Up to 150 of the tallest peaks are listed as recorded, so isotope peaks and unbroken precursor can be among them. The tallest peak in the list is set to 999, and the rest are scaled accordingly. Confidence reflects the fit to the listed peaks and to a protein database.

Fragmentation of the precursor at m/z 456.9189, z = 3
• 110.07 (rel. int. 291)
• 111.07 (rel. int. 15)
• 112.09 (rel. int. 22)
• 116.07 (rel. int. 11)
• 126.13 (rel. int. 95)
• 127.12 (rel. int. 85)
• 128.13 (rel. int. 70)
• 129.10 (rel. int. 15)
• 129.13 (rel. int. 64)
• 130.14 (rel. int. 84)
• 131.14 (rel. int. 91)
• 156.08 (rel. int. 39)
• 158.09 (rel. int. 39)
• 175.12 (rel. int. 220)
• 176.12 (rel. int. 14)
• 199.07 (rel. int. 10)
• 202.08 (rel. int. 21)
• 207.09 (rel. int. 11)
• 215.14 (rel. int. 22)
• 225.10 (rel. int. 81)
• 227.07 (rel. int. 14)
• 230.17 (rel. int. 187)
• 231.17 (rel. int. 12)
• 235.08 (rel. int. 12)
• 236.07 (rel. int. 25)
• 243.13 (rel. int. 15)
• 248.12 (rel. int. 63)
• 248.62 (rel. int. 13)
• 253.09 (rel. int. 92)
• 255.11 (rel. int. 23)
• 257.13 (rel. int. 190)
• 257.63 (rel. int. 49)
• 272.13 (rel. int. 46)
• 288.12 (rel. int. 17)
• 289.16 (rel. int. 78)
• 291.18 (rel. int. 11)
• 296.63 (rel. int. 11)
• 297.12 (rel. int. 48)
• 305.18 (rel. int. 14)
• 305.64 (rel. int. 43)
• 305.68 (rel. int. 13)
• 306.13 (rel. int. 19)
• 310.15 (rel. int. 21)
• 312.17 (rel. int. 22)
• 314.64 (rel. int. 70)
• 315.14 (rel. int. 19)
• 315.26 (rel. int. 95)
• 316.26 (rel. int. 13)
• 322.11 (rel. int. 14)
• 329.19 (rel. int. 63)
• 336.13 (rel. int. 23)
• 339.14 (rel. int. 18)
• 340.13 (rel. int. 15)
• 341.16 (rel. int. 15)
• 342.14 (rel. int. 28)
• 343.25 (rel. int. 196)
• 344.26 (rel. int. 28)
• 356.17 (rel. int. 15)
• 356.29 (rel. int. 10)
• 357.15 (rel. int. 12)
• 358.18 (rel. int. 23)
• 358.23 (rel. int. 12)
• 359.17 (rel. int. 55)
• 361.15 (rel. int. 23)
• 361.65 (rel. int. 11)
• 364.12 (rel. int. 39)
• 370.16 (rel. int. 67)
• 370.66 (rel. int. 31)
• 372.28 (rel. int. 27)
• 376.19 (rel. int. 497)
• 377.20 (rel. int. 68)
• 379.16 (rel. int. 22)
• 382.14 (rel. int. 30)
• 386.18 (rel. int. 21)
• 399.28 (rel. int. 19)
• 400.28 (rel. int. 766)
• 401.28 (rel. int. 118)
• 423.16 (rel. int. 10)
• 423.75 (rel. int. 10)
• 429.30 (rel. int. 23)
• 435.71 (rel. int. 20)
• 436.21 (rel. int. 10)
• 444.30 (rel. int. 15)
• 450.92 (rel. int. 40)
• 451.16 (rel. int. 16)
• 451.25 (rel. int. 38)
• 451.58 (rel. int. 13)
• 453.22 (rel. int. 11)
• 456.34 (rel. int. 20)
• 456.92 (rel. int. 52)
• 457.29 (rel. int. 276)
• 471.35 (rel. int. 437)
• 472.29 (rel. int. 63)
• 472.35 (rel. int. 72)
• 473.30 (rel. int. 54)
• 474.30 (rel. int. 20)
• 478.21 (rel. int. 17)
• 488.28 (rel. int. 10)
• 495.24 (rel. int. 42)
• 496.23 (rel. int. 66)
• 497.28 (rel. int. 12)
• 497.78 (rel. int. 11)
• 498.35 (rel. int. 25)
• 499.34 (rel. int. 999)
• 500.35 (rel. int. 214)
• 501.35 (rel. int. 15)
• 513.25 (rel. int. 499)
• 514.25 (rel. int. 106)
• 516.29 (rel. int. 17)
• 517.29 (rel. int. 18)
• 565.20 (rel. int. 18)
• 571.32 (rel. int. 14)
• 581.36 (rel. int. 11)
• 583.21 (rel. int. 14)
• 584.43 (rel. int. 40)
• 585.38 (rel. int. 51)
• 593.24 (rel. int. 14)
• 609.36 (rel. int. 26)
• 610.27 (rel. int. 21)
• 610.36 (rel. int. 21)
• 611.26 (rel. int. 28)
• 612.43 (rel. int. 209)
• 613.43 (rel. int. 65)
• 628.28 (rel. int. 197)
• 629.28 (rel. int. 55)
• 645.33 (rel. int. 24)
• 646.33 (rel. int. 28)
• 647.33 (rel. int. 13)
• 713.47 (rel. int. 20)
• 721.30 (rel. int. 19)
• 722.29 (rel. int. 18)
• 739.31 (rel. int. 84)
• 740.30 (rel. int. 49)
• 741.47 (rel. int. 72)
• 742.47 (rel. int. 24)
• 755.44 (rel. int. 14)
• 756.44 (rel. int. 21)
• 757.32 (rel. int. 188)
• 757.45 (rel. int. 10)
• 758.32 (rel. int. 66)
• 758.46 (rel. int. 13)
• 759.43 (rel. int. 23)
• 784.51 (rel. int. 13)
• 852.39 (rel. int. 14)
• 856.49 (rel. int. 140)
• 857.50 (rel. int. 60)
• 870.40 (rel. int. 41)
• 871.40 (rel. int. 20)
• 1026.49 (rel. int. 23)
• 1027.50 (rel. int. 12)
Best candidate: [TMT6plex]-LGVIEDHSNR (prob. 99%)
Modified residues: a TMT 6/10/11-plex tag on the N-terminus
Intensity explained: 84%
Cleavages seen: 9 of 9
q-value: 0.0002
Neutral mass: 1367.735 Da
Assignments:
110.07: immonium H
111.07: immonium H isotope
112.09: immonium R-NH3
126.13: tag reporter
127.12: tag reporter
128.13: tag reporter
129.13: tag reporter
130.14: tag reporter
131.14: tag reporter
158.09: y1-NH3
175.12: y1
176.12: y1 isotope
202.08: SN internal
207.09: HS-H2O internal
215.14: IE-CO internal
225.10: HS internal
230.17: cleaved tag
231.17: cleaved tag isotope
243.13: IE internal
248.12: y4-H2O++
253.09: DH internal
257.13: y4++
257.63: y4++ isotope
272.13: y2-NH3
289.16: y2
305.64: y5-H2O++
306.13: y5-NH3++
314.64: y5++
315.14: y5++ isotope
315.26: a1
316.26: a1 isotope
322.11: DHS-H2O internal
339.14: HSN internal
340.13: DHS internal
343.25: b1
344.26: b1 isotope
358.18: y3-H2O
359.17: y3-NH3
364.12: EDH-H2O internal
370.16: y6-H2O++
370.66: y6-H2O++ isotope
372.28: a2
376.19: y3
377.20: y3 isotope
379.16: y6++
382.14: EDH internal
400.28: b2
401.28: b2 isotope
435.71: y7++
436.21: y7++ isotope
450.92: precursor-H2O+++
451.25: precursor-H2O+++ isotope
451.58: precursor-H2O+++ 2nd isotope
456.92: precursor+++
471.35: a3
472.35: a3 isotope
488.28: b7-H2O++
495.24: y4-H2O
496.23: y4-NH3
497.28: b7++
497.78: b7++ isotope
499.34: b3
500.35: b3 isotope
501.35: b3 2nd isotope
513.25: y4
514.25: y4 isotope
584.43: a4
610.27: y5-H2O
611.26: y5-NH3
612.43: b4
613.43: b4 isotope
628.28: y5
629.28: y5 isotope
713.47: a5
739.31: y6-H2O
741.47: b5
742.47: b5 isotope
757.32: y6
758.32: y6 isotope
852.39: y7-H2O
856.49: b6
857.50: b6 isotope
870.40: y7
871.40: y7 isotope
1026.49: y9
1027.50: y9 isotope

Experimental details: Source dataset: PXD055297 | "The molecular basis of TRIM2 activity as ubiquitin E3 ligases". The study covers Homo sapiens and Mus musculus. Digestion was done with trypsin. Fragmentation was carried out by HCD.